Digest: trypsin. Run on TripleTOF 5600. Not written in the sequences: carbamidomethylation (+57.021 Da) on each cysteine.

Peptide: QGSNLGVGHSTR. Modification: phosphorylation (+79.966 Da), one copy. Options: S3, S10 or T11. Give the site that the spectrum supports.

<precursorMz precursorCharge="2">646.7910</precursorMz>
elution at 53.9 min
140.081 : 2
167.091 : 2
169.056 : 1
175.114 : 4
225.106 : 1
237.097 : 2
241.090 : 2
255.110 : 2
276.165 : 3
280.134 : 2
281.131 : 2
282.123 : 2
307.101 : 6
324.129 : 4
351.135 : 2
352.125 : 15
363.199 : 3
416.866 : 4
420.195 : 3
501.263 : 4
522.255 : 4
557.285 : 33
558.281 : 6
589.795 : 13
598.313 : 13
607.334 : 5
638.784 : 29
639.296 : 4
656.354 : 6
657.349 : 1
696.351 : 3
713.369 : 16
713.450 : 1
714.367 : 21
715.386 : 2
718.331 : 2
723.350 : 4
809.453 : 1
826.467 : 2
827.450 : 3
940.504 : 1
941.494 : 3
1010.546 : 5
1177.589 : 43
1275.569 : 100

Putting the modification on S3 matches y3 at 363.199, y5 at 557.285 and y6 at 656.354; putting it on S10 does not. Looking at y2 at 276.165, y5 at 557.285 and y6 at 656.354, the match is with S3, not with T11. The modified residue is S3: QGS[Phospho]NLGVGHSTR.

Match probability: 99%
Peak identities: 276.165 = y2, 363.199 = y3, 557.285 = y5, 656.354 = y6, 713.369 = y7, 826.467 = y8, 940.504 = y9, 696.351 = y7-NH3, 255.110 = b3-H3PO4